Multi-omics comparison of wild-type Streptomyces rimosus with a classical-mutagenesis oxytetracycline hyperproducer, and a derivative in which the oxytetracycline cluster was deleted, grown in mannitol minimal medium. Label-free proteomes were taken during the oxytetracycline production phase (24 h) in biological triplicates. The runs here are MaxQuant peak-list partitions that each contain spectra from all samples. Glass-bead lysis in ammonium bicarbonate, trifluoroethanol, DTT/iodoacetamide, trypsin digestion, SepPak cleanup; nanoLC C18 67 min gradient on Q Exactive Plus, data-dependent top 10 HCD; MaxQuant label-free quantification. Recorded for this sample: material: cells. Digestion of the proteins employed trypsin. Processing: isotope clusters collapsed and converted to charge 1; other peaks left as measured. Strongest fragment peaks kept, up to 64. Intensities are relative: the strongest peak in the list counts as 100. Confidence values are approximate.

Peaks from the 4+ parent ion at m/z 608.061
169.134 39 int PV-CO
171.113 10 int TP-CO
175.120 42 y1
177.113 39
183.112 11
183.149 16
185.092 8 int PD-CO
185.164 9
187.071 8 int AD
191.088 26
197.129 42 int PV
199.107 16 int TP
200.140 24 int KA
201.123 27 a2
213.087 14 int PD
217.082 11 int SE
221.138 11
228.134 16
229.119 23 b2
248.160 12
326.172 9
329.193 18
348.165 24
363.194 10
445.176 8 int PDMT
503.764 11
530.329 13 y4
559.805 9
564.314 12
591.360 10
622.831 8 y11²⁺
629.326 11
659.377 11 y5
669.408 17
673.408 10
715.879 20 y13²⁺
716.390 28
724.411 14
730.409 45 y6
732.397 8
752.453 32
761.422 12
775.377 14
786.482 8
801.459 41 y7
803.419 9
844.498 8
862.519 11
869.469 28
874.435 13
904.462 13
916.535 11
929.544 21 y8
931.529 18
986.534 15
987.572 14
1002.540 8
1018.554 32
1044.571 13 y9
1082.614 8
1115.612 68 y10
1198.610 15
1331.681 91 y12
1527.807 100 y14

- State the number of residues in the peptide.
  Residue count: 22.

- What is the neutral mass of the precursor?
  Multiplying (m/z − 1.00728) by 4 gives a neutral mass of 2428.215 Da.

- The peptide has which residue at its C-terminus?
  R = arginine.

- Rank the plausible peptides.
  VETKPDMTPVSEADKAAEELIR
P(correct): 99%
Also possible: none close

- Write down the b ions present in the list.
  b2.